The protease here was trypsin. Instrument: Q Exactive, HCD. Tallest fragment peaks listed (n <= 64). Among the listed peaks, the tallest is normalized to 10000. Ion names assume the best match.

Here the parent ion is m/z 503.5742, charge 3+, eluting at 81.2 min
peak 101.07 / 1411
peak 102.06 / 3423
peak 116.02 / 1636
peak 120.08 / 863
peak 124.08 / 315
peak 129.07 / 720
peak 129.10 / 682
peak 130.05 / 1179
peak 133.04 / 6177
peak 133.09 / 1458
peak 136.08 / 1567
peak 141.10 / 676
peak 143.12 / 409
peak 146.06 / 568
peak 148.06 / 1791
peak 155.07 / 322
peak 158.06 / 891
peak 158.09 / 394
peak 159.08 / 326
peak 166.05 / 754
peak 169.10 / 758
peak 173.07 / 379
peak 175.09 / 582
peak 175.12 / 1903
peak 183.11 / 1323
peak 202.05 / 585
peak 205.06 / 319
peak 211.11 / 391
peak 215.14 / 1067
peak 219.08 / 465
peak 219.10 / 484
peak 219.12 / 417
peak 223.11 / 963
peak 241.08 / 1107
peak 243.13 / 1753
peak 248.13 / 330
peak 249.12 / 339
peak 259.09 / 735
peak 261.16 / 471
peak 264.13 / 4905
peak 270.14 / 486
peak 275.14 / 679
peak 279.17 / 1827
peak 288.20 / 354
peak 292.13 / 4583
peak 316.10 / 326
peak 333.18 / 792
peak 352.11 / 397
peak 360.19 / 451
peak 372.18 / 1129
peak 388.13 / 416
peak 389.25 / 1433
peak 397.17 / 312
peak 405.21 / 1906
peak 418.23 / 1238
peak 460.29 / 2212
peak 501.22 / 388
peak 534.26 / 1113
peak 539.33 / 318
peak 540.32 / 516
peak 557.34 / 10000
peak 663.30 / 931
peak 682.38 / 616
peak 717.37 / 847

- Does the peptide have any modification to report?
  Yes. Mods: carbamidomethylation on the N-terminus and carbamidomethylation on C7.

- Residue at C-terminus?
  Arginine (R)

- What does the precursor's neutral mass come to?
  Neutral mass = 3 × (m/z − 1.00728) = 1507.701 Da.

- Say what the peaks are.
  175.12 is y1 +R, 288.20 is y2 +L, 389.25 is y3 +T, 460.29 is y4 +A, 557.34 is y5 +P, 279.17 is y5^2, 717.37 is y6 +C[+57.0215], 129.07 is b1 +[+57.0215]-A, 292.13 is b2 +Y, 405.21 is b3 +L, 534.26 is b4 +E, 663.30 is b5 +E, 158.09 is y1-NH3, 539.33 is y5-H2O, 540.32 is y5-NH3, 101.07 is a1, 264.13 is a2, 141.10 is internal PA-CO, 169.10 is internal PA, 215.14 is internal TL, 241.08 is internal EE-H2O, 243.13 is internal LE, 259.09 is internal EE, 270.14 is internal PAT, 372.18 is internal LEE, 388.13 is internal EEE, 501.22 is internal LEEE, 102.06 is E immonium, 133.04 is C(cam) immonium, 136.08 is Y immonium

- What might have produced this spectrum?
  [+57.0215]-AYLEEEC[+57.0215]PATLR
P(correct): 0.90

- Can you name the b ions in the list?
  b1, b2, b3, b4 and b5.

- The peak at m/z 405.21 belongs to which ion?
  Ion b3 is the peak at m/z 405.21: the first 3 residues (AYL), charge 1+.

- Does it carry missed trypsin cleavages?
  No missed sites.